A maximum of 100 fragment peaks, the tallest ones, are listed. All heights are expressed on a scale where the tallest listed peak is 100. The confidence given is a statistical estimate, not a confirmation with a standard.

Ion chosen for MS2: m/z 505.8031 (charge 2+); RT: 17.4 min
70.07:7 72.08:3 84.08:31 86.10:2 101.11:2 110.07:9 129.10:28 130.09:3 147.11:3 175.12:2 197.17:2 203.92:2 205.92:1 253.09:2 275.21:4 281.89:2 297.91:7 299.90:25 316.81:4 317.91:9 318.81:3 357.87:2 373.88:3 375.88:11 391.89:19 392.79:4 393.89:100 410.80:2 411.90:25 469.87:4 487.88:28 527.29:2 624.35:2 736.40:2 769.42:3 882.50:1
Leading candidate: KIELHDKK
Certainty: fairly high
Modified residues: none | Formula: C45H79N13O13 | Calculated monoisotopic mass: 1009.5920 Da | Bond coverage: 5 of 7 | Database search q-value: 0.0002 | Measured neutral mass: 1009.592 Da
Annotated peaks: 84.08 = imm. K-NH3; 86.10 = imm. L/I; 101.11 = a1; 110.07 = imm. H; 129.10 = y1-H2O; 130.09 = y1-NH3; 147.11 = y1; 275.21 = y2; 527.29 = y4; 736.40 = b6; 769.42 = y6; 882.50 = y7

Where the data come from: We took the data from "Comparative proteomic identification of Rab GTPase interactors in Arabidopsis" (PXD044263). The origin of the sample is Arabidopsis thaliana. Digest: trypsin. The mass spectrometer was Q Exactive.